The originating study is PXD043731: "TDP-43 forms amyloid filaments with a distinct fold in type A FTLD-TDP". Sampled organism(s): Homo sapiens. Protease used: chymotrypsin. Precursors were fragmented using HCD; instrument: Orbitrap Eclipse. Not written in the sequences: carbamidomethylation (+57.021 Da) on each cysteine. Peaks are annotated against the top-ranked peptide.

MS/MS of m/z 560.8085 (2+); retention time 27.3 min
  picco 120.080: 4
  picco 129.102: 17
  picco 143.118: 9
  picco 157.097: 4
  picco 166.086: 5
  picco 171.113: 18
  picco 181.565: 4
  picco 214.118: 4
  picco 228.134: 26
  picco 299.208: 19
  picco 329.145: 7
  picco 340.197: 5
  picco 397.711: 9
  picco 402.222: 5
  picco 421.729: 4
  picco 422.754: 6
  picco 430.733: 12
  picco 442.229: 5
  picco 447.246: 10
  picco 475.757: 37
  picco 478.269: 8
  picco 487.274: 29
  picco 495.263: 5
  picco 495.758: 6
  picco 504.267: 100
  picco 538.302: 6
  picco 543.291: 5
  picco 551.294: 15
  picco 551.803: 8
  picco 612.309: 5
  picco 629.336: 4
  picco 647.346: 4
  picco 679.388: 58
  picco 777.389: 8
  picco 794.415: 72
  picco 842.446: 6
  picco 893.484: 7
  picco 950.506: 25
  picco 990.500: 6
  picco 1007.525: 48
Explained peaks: {"y1 +F": 166.086, "y4 +RTQ": 551.294, "y5 +K": 679.388, "y5^2": 340.197, "y6 +D": 794.415, "y6^2": 397.711, "y7 +V": 893.484, "y7^2": 447.246, "y8 +G": 950.506, "y8^2": 475.757, "y9 +G": 1007.525, "y9^2": 504.267, "b2 +LG": 171.113, "b3 +G": 228.134, "b5 +VD": 442.229, "b9^2": 478.269, "y6-17": 777.389, "y9-17": 990.500, "y9-18^2": 495.263, "y9-17^2": 495.758, "a2": 143.118, "precursor-18^2": 551.803, "GV-28 internal": 129.102, "GV internal": 157.097, "GGV internal": 214.118, "GGVD internal": 329.145, "Imm-F": 120.080}
Call: LGGVDKRTQF (prob. 0.99)
Modified residues: none
Chemical formula: C49H81N15O15
Calculated monoisotopic mass: 1119.6037 Da
Mass error: -1.1 ppm
Matched intensity: 83%
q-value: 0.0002
Protein match: ADP/ATP translocase 2 (SLC25A5, P05141)
Protein's organism: Homo sapiens
Order taken from the database: R7-Q9